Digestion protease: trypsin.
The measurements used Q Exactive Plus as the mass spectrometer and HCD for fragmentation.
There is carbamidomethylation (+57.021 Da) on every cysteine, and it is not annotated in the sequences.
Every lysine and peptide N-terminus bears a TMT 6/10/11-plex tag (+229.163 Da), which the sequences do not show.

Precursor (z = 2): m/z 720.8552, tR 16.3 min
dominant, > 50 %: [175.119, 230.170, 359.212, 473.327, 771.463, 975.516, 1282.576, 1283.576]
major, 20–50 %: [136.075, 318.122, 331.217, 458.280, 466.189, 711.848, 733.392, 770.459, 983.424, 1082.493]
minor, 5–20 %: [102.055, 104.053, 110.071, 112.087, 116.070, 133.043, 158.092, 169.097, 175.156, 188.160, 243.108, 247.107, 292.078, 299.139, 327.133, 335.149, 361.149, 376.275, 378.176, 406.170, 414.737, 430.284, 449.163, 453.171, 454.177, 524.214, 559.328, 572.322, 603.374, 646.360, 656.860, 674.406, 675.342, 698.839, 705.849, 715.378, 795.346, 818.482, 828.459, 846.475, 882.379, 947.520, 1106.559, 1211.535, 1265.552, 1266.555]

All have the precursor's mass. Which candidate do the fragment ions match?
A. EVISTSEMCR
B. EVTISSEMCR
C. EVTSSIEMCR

EVTSSIEMCR, candidate C.

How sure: almost certain, 99%
Fragment ions: 230.170 -> whole tag | 359.212 -> b1 | 975.516 -> b7 | 175.119 -> y1 | 1082.493 -> y9 | 466.189 -> y3 | 983.424 -> y8 | 733.392 -> b5 | 318.122 -> y2-NH3 | 458.280 -> b2 | 331.217 -> a1 | 711.848 -> precursor-H2O²⁺ | 846.475 -> b6 | 715.378 -> b5-H2O | 449.163 -> y3-NH3 | 882.379 -> y7 | 158.092 -> y1-NH3 | 559.328 -> b3 | 1106.559 -> b8 | 133.043 -> immonium C(cam) | 646.360 -> b4 | 104.053 -> immonium M | 828.459 -> b6-H2O | 430.284 -> a2 | 112.087 -> immonium R-NH3 | 102.055 -> immonium E | 795.346 -> y6 | 335.149 -> y2 | 292.078 -> int. MC | 818.482 -> a6 | 947.520 -> a7